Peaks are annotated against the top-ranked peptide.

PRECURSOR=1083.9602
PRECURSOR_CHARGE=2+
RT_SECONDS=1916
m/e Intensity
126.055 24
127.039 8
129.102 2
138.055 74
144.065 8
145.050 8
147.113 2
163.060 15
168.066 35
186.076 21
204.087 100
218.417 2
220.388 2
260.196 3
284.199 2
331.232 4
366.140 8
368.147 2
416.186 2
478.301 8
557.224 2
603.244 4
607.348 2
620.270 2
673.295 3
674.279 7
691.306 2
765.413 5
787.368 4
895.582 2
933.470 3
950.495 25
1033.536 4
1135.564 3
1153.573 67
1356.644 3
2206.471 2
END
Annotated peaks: y1 = 147.113, y2 = 260.196, y3 = 331.232, y4 = 478.301, y5 = 607.348, y7 = 765.413, b6 = 620.270, b7 = 691.306, y1-18 = 129.102, b6-17 = 603.244, b7-18 = 673.295, b7-17 = 674.279, b8-17 = 787.368, HexNAc fragment = 138.055, HexNAc fragment = 144.065, HexNAc-2H2O = 168.066, HexNAc-H2O = 186.076, HexNAc = 204.087, HexHexNAc = 366.140, Y0 = 950.495, Y1 = 1153.573, Y2 = 1356.644
Top hit: AN(+1216.42)GTEFAIK 0.90
Modified residues: an N-glycan of composition HexNAc2Hex5 on N2
Theoretical neutral mass: 2165.9098 Da
Mass error: -1.8 ppm
Bonds covered: 6 of 8
Precursor neutral mass: 2165.906 Da

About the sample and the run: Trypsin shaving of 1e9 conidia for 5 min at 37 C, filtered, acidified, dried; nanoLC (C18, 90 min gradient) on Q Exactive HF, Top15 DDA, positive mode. Sample details: material: conidial surface peptides (trypsin shaving); medium: potato dextrose agar. Enzyme used for proteolysis: trypsin. Mass spectrometer: Q Exactive HF.